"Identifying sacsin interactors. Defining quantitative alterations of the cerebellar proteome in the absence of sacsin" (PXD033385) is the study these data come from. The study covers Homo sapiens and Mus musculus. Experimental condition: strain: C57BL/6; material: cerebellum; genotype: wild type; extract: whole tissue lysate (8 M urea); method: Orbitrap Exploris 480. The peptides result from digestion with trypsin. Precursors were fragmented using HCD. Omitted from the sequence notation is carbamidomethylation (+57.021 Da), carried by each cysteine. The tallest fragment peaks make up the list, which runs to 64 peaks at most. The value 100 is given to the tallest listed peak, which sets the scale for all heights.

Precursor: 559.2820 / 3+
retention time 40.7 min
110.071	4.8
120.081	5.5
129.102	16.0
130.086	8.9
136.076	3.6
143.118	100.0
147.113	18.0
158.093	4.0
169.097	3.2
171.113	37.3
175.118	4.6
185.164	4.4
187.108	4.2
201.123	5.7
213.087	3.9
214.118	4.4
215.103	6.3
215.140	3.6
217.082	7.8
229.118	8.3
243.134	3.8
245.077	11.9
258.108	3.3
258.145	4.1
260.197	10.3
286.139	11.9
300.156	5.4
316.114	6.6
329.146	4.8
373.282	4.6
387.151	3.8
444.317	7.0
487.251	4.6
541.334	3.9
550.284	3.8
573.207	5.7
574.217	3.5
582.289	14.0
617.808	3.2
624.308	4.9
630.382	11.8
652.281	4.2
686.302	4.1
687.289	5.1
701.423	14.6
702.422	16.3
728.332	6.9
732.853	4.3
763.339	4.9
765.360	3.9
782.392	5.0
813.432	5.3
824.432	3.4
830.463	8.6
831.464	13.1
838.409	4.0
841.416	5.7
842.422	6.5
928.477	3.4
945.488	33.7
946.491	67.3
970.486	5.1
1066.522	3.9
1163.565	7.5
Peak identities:
y1: 147.113
y5: 487.251
y6: 624.308
y8: 838.409
y10: 1066.522
y11: 1163.565
y11++: 582.289
y12++: 617.808
b2: 229.118
b15++: 765.360
y1-H2O: 129.102
y1-NH3: 130.086
y2-NH3: 187.108
b14-NH3++: 728.332
a2: 201.123
imm. H: 110.071
Candidate: LDVNAPDIDVHGPEGK (near certain, 99%)
Modifications: none; Chemical formula: C72H114N20O26; Monoisotopic mass: 1674.8213 Da; Error: +1.7 ppm; Explained intensity: 19%; Protein: AHNAK nucleoprotein (Ahnak, E9Q616); Protein positions: 2988-3003; Taxon: Mus musculus; Precursor neutral mass: 1674.824 Da; Residues whose order the peaks leave open: L1-D2, V3-N4, D7-I8, D9-V10, G12-G15
Further peaks fit a co-eluting peptide: AVDEAADALLK, charge 2, m/z 558.30; its peaks: b2 171.113, y2 260.197, b3 286.139, y3 373.282, y4 444.317, y6 630.382, y7 701.423, y8 830.463, y9 945.488